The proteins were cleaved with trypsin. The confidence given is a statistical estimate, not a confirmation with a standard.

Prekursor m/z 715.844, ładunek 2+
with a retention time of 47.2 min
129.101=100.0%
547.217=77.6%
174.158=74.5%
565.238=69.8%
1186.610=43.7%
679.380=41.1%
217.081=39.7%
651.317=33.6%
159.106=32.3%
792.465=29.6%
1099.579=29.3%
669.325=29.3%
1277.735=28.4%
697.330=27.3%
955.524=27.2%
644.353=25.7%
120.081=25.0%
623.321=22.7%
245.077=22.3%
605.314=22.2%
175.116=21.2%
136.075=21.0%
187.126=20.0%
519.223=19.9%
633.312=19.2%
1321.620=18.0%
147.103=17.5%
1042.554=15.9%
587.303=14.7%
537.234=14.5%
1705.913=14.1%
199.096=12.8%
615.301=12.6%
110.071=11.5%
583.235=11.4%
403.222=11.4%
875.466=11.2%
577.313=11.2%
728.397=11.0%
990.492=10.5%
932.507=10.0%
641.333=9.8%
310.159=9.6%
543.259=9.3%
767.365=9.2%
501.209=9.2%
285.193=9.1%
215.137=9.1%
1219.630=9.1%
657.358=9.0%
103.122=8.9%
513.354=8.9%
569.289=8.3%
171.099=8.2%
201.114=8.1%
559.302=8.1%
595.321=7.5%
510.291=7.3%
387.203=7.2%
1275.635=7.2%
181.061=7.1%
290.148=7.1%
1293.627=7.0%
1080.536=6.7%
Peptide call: DESGSYLLYIDR
How sure: firm, 99%
Modifications: none; Formula: C63H95N15O23; Theoretical neutral mass: 1429.6725 Da; Explained intensity: 24%; Neutral mass: 1429.673 Da; Residues whose order the peaks leave open: D1-E2, L8-Y9
Fragment annotation:
136.075: imm. Y
175.116: y1
217.081: a2
245.077: b2
290.148: y2
403.222: y3
679.380: y5
792.465: y6
955.524: y7
1042.554: y8
1099.579: y9
1186.610: y10